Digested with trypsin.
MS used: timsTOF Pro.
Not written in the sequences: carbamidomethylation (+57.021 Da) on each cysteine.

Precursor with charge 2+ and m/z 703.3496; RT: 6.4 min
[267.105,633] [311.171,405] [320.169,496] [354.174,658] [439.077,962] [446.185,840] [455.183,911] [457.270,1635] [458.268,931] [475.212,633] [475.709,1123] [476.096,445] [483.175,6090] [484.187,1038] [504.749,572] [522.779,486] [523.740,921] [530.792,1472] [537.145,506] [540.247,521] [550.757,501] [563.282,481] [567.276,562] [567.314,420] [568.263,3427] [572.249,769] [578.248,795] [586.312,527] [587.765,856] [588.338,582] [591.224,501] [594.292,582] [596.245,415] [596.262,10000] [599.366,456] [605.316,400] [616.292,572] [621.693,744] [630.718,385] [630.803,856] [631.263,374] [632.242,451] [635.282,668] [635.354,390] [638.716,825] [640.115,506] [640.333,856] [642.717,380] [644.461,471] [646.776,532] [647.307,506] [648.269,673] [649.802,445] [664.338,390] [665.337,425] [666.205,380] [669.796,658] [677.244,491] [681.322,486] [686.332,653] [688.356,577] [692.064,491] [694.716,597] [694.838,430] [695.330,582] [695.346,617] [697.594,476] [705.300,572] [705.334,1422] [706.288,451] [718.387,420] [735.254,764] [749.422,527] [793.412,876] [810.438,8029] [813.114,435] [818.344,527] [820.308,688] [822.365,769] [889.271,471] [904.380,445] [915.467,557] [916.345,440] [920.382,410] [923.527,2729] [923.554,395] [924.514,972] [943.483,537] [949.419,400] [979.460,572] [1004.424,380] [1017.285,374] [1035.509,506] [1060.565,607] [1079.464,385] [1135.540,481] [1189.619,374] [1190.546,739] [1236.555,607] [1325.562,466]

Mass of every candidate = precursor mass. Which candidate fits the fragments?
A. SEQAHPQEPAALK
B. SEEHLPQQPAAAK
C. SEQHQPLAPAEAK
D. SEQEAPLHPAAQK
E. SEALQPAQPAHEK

SEEHLPQQPAAAK, labeled B. b and y ions matched in the spectrum: 2 for A, 9 for B, 3 for C, 1 for D and 1 for E.

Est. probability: 0.99
Fragment ions: 354.17 -> PQQ internal, 455.18 -> a4, 457.27 -> y5, 475.21 -> b8(2+), 483.18 -> b4, 523.74 -> b9(2+), 530.79 -> y10(2+), 550.76 -> b10-NH3(2+), 568.26 -> a5, 578.25 -> b5-H2O, 586.31 -> y11-H2O(2+), 596.26 -> b5, 694.84 -> p-NH3(2+), 793.41 -> y8-NH3, 810.44 -> y8, 923.53 -> y9, 949.42 -> b8, 1060.57 -> y10, 1189.62 -> y11